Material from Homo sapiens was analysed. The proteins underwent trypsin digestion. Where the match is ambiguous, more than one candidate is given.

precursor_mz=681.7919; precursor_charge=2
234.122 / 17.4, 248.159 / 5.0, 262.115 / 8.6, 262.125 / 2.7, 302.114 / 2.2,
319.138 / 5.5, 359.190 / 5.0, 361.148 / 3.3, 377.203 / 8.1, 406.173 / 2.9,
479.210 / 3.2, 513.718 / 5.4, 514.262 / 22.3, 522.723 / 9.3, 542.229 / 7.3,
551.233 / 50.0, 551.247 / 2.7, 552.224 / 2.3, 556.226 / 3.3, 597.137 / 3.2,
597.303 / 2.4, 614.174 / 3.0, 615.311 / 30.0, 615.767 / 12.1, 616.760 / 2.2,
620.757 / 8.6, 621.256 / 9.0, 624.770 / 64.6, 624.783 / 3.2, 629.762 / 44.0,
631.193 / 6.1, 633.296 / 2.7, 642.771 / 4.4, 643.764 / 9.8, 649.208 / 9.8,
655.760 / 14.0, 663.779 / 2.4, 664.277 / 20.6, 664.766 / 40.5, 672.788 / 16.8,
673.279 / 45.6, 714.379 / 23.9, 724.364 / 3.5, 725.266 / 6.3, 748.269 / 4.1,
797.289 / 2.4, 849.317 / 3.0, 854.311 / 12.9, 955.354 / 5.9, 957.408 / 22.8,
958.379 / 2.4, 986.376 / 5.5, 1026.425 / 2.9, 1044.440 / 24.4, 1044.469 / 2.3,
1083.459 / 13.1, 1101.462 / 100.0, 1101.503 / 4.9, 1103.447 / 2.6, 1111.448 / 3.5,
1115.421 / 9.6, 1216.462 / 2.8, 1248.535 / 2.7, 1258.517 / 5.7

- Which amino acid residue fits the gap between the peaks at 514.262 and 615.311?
  The step is 101.049; threonine (T) has residue mass 101.048 and matches it.

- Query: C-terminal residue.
  K (lysine).

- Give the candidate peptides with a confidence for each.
  NFGSY(+79.97)VTHETK [0.99]

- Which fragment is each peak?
  234.122 (a2), 248.159 (y2), 262.115 (b2), 302.114 (b3-NH3), 319.138 (b3), 359.190 (y3-H2O), 377.203 (y3), 406.173 (b4), 479.210 (y7++), 513.718 (y8-H2O++), 514.262 (y4), 522.723 (y8++), 542.229 (y9-H2O++), 551.233 (y9++), 597.303 (y5-H2O), 615.311 (y5), 615.767 (y10-H2O++), 624.770 (y10++), 631.193 (b5-H2O), 649.208 (b5), 672.788 (prec-H2O++), 673.279 (prec-NH3++), 714.379 (y6), 748.269 (b6), 849.317 (b7), 957.408 (y7), 958.379 (a8), 986.376 (b8), 1026.425 (y8-H2O), 1044.440 (y8), 1083.459 (y9-H2O), 1101.462 (y9), 1115.421 (b9), 1216.462 (b10), 1248.535 (y10)

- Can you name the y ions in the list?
  y2, y3, y4, y5, y6, y7, y8, y9 and y10.

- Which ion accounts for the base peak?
  Assignment for m/z 1101.462: y9, i.e. the last 9 residues (GSYVTHETK), charge 1+.

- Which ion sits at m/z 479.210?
  The ion y7++ accounts for m/z 479.210: the last 7 residues (YVTHETK), charge 2+.